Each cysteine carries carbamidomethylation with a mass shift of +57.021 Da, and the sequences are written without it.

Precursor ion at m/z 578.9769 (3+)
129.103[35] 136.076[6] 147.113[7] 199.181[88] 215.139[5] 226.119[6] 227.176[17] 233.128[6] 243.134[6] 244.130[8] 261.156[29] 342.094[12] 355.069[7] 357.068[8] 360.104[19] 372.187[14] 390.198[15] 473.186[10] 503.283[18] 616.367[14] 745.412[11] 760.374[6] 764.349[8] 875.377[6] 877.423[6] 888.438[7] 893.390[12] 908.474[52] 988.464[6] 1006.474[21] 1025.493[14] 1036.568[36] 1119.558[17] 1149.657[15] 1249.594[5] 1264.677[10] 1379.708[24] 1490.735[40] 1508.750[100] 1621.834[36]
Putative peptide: LIEN(+0.98)DLKYEIIENK
Reliability: 0.98
Alternative assignments: none
PTMs: deamidation on N4; Calculated monoisotopic mass: 1733.9087 Da; Precursor error: +0.1 ppm; Explained intensity: 84%; Species: Trichoplusia ni; Stretches of unproven order: none
Explained peaks:
129.103[35](y1-H2O) 136.076[6](imm Y) 147.113[7](y1) 199.181[88](a2) 215.139[5](IE-CO internal) 226.119[6](unknown) 227.176[17](b2) 233.128[6](unknown) 243.134[6](IE internal) 244.130[8](y2-NH3) 261.156[29](y2) 342.094[12](EN(+0.98)D-H2O internal) 355.069[7](unknown) 357.068[8](unknown) 360.104[19](EN(+0.98)D internal) 372.187[14](y3-H2O) 390.198[15](y3) 473.186[10](IEN(+0.98)D internal) 503.283[18](y4) 616.367[14](y5) 745.412[11](y6) 760.374[6](unknown) 764.349[8](unknown) 875.377[6](unknown) 877.423[6](unknown) 888.438[7](unknown) 893.390[12](unknown) 908.474[52](y7) 988.464[6](unknown) 1006.474[21](unknown) 1025.493[14](unknown) 1036.568[36](y8) 1119.558[17](b9) 1149.657[15](y9) 1249.594[5](unknown) 1264.677[10](y10) 1379.708[24](y11) 1490.735[40](y12-H2O) 1508.750[100](y12) 1621.834[36](y13)

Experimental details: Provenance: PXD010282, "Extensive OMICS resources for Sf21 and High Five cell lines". Species listed for the study: Spodoptera frugiperda and Trichoplusia ni. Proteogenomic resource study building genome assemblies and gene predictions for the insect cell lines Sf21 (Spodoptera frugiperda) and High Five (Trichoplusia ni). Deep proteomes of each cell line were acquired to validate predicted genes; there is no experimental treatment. The sample: strain: High Five; material: cells; extract: tryptic peptides, high pH reversed-phase prefractionated; method: MaxQuant Andromeda peak list, HCD FTMS. The protease used was trypsin. Fragment m/z values are singly charged equivalents where a charge could be assigned, and as recorded otherwise.